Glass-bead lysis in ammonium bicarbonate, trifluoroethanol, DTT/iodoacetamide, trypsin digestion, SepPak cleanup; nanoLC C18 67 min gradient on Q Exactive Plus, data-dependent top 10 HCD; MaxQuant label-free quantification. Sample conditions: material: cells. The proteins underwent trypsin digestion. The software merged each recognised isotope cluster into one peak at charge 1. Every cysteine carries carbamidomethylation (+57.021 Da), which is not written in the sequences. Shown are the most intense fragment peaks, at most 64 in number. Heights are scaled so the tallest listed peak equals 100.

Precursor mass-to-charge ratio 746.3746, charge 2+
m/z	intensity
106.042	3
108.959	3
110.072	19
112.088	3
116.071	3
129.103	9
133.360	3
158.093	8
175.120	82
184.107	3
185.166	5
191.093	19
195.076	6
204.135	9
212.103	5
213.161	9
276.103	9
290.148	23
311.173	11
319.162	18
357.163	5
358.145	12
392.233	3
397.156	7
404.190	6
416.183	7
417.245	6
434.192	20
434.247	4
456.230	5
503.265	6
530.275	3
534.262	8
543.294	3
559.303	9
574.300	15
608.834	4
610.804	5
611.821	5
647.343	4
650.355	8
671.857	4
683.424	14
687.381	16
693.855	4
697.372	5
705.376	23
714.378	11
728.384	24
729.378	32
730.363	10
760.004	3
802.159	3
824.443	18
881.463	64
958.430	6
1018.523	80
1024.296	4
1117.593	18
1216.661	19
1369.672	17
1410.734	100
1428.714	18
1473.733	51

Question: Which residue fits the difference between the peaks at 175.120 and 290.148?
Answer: Gap: 115.028 | Match: aspartate (D) | Residue mass: 115.027

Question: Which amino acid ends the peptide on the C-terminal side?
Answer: The residue is arginine (R).

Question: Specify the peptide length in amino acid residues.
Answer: A total of 13 residues.

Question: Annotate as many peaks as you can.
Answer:
- immonium H, 110.072
- immonium R-NH3, 112.088
- y1-NH3, 158.093
- y1, 175.120
- b2-CH4SO, 212.103
- b2, 276.103
- y2, 290.148
- b3-CH4SO, 311.173
- b3-H2O, 357.163
- b3-NH3, 358.145
- y3, 404.190
- b4-H2O, 456.230
- y4, 503.265
- y10^2, 559.303
- y5, 574.300
- y11^2, 608.834
- y6, 687.381
- precursor-CH4SO^2, 714.378
- y7, 824.443
- y8, 881.463
- y9, 1018.523
- y10, 1117.593
- y11, 1216.661

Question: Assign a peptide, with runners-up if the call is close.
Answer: QM[Oxidation]VVHGHIAVNDR
Posterior probability: 99%

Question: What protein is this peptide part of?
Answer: Small ribosomal subunit protein uS4 (rpsD, A0ABY3ZAN9), residues 111 to 123.